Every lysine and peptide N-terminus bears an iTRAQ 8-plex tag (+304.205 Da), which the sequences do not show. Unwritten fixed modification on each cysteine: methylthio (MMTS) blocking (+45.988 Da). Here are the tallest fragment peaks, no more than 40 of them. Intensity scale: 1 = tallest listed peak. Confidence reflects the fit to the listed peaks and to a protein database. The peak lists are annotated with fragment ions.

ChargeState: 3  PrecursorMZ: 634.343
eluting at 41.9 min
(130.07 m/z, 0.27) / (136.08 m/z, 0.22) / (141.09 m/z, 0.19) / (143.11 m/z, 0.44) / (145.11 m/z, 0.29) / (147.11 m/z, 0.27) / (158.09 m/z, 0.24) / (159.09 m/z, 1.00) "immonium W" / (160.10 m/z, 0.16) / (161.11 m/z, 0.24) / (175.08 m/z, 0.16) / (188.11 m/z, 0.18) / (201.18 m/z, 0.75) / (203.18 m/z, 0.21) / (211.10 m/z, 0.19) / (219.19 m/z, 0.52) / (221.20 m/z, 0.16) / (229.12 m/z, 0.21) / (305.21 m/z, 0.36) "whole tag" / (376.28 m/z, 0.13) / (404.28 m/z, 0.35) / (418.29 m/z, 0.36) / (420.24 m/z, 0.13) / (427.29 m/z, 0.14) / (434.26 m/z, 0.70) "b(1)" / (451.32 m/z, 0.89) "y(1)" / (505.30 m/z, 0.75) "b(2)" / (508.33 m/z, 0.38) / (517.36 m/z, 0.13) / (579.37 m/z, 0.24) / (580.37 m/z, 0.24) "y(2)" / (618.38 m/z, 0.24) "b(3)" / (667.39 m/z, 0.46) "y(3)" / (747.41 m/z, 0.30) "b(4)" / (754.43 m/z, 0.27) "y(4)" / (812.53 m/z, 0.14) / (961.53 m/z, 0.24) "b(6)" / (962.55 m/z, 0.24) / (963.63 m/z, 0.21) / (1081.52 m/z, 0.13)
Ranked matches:
#1 EALEVDWSSEK	0.99
Molecular formula: C70[13C]14H133N19[15N]2O28; Calculated mass: 1900.0039 Da; Cleavages seen: 9 of 10; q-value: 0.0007; Organism: Homo sapiens; Neutral mass: 1900.007 Da; Stretches of unproven order: V5-D6

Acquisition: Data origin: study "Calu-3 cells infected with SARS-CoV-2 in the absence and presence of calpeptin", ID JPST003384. Derived from Homo sapiens. Sample conditions: strain: Calu-3; material: cells. The digestion used trypsin. Note that the instrument was TripleTOF 5600.